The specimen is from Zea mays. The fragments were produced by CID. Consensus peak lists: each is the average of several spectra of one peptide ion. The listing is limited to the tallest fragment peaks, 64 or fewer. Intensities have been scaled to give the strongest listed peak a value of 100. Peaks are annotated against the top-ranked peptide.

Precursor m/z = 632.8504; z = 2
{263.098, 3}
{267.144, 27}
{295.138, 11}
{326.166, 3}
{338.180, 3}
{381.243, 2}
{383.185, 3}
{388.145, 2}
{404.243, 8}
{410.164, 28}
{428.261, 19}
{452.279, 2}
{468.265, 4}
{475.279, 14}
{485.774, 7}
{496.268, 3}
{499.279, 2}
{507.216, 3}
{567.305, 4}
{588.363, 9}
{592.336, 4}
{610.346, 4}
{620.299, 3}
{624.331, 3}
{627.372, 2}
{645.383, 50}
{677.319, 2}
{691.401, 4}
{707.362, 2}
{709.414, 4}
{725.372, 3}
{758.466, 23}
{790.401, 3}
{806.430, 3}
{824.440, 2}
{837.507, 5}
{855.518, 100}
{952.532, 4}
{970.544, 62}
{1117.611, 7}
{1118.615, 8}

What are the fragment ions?
404.243 y4, 475.279 y5, 588.363 y6, 645.383 y7, 758.466 y8, 855.518 y9, 428.261 y9 2+, 970.544 y10, 485.774 y10 2+, 1117.611 y11, 295.138 b2, 410.164 b3, 507.216 b4, 620.299 b5, 677.319 b6, 790.401 b7, 627.372 y7-H2O, 837.507 y9-H2O, 952.532 y10-H2O, 267.144 a2, 624.331 p-NH3 2+, 263.098 int(FD), 326.166 int(DPL), 381.243 int(PLGL), 383.185 int(DPLG), 452.279 int(PLGLA), 1118.615 y11 iso1

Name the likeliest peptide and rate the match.
FFDPLGLAGTVK
Confidence in the match: near certain